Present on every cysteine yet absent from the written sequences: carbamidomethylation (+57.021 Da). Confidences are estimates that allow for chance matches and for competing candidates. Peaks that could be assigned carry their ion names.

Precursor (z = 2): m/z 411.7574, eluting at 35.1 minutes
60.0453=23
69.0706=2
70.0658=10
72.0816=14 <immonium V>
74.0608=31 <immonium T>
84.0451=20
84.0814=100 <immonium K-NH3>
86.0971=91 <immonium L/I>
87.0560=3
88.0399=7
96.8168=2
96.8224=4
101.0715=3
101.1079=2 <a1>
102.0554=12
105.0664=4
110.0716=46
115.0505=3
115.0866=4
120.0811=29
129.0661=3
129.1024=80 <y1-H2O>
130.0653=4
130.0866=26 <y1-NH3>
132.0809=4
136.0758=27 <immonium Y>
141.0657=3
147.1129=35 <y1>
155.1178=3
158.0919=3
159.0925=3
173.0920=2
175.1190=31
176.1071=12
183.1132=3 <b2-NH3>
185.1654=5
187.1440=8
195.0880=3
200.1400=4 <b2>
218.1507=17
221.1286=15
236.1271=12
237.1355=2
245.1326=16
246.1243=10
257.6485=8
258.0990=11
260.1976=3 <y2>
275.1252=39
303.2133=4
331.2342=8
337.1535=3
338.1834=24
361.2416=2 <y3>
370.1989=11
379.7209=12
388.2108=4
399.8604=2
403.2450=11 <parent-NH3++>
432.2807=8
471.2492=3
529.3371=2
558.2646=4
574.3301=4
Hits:
1) KAYVTLK | 0.90
Mods: none; Molecular formula: C39H67N9O10; Precursor error: -1.0 ppm; Explained intensity: 47%; Backbone bonds with an ion: 4 of 6; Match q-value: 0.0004; Taxon: Escherichia coli; Order taken from the database: K1-A2, Y3-V4

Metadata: The origin of the sample is Escherichia coli. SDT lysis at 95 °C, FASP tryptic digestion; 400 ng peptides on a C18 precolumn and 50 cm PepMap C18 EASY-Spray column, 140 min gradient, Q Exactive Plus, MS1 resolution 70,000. Sample details: strain: K-12; material: cell pellet; medium: M9 minimal medium with glucose. Proteins were subjected to digestion with trypsin. Mass spectrometer: Q Exactive Plus. Fragmentation method: HCD.